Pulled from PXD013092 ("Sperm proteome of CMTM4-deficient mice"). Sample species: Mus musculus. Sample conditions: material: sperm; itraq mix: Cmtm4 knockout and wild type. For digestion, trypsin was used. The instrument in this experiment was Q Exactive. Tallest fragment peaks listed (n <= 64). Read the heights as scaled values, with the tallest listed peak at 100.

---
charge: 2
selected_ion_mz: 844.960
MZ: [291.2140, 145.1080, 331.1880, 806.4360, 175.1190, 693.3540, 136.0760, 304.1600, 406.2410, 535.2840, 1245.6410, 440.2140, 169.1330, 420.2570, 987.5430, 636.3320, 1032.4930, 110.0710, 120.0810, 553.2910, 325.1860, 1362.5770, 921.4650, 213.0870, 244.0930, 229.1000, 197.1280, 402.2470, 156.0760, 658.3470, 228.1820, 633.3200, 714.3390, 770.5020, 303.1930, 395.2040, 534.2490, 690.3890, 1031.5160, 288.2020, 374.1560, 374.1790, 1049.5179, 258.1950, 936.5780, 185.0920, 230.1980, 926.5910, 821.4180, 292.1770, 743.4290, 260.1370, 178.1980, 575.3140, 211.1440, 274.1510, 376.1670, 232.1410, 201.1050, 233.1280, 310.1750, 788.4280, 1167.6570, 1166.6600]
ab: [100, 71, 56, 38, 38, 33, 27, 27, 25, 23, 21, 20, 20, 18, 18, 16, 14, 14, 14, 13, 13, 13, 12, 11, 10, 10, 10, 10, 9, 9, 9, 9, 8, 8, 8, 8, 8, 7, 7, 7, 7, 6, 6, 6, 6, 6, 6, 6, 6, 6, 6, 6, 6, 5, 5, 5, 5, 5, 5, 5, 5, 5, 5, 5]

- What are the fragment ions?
  y1 +K(+144.10) 291.2140
y2 +D 406.2410
y3 +E 535.2840
y4 +T 636.3320
y5 +G 693.3540
y6 +L 806.4360
y7 +D 921.4650
y8 +Q 1049.5179
y10 +PV 1245.6410
b1 +(+144.10)-W 331.1880
y6-H2O 788.4280
y6-NH3++ 395.2040
y8-H2O 1031.5160
y8-NH3 1032.4930
a1 303.1930
internal-PV-CO 169.1330
internal-PV 197.1280
internal-LP 211.1440
internal-QD 244.0930
internal-PVQ 325.1860
internal-PVQD 440.2140
whole tag 145.1080

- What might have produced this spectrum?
  #1 (+144.10)-WLPVQDLGTEDK(+144.10): confident

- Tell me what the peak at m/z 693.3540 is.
  Ion: y5. m/z: 693.3540. Corresponds to the last 5 residues (GTEDK), charge 1+.

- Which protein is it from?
  Signal peptidase complex subunit 1 (Spcs1, Q9D958), residues 136 to 147.

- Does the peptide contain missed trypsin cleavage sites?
  The peptide contains none.